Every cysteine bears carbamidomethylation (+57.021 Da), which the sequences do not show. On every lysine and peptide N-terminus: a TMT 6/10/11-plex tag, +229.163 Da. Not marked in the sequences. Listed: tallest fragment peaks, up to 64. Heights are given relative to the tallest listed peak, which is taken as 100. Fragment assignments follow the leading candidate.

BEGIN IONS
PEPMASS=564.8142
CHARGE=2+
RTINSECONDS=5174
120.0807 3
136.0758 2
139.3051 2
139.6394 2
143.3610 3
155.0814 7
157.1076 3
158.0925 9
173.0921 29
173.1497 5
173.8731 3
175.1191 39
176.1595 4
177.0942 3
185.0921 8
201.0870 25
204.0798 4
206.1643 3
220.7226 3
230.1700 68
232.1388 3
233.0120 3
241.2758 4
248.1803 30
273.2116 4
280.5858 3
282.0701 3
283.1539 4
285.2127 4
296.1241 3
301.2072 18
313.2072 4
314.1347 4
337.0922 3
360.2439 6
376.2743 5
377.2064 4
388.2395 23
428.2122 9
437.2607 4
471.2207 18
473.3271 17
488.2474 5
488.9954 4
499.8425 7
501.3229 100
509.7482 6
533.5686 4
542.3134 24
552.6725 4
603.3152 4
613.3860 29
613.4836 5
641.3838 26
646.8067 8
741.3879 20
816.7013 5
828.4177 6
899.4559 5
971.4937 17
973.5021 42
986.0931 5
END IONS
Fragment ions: 175.12 -> y1 +R, 488.25 -> y4 +PSE, 741.39 -> y7 +PGV, 828.42 -> y8 +S, 301.21 -> b1 +A, 388.24 -> b2 +S, 542.31 -> b4 +PG, 641.38 -> b5 +V, 157.11 -> y1-H2O, 158.09 -> y1-NH3, 471.22 -> y4-NH3, 273.21 -> a1, 360.24 -> a2, 613.39 -> a5, 296.12 -> int(PSE-H2O), 314.13 -> int(PSE), 230.17 -> cleaved tag
Sequence: ASPGVPSER
Probability correct: 0.95
PTMs: only the fixed ones; Formula: C45[13C]4H82N13[15N]O16; Calculated mass: 1127.6138 Da; Precursor mass error: +0.1 ppm; Cleavages seen: 5 of 8; Protein match: Latent-transforming growth factor beta-binding protein 1 (LTBP1, Q14766); Position in protein: 75-83; Taxon: Homo sapiens

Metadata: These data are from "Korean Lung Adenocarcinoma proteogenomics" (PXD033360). The sample was taken from Homo sapiens. Conditions of this sample: material: lung tissue; clinical group: never-smoker lung adenocarcinoma without EGFR or ALK alteration; extract: tryptic peptides, high-pH reversed-phase fraction, global proteome; fraction: 21. Digestion protease: trypsin. Spectra from Q Exactive, fragmentation method HCD.